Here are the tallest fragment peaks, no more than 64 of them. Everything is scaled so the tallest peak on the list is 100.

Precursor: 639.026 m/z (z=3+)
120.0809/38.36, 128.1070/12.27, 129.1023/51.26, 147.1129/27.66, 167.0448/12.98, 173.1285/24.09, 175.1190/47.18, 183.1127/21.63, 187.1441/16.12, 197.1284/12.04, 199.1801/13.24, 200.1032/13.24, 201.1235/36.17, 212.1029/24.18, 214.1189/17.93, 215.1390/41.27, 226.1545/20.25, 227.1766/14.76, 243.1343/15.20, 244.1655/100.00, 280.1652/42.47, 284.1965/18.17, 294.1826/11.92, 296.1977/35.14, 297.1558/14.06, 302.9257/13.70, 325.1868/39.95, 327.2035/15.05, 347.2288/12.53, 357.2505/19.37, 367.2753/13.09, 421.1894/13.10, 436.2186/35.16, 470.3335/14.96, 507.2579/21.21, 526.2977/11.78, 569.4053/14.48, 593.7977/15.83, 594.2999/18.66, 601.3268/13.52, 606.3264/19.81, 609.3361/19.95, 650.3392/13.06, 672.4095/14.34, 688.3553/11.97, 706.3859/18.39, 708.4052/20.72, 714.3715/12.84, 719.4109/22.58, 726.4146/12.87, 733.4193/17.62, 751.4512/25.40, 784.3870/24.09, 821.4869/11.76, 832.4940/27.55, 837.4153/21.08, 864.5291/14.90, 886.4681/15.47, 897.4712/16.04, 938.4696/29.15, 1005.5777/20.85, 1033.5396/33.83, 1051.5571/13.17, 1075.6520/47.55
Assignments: 147.1129 is y1, 347.2288 is y3, 706.3859 is y6, 837.4153 is y7, 938.4696 is y8, 1051.5571 is y9, 367.2753 is b3, 864.5291 is b8, 129.1023 is y1-H2O, 1033.5396 is y9-H2O, 733.4193 is b7-H2O
Match: [+26.0157]-VKIPEGTILTMDMLTVK
Match probability: 35%
Observed mass: 1914.056 Da

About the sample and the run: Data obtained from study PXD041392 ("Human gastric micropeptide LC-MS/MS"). The biological source of the sample is Homo sapiens. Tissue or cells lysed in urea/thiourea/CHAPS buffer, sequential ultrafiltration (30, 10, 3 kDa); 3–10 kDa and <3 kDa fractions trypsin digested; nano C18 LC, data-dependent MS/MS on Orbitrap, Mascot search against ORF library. The sample: extract: 3-10 kDa ultrafiltration fraction. The protein sample was treated with trypsin for digestion. Run on Orbitrap Fusion Lumos, fragmented with HCD.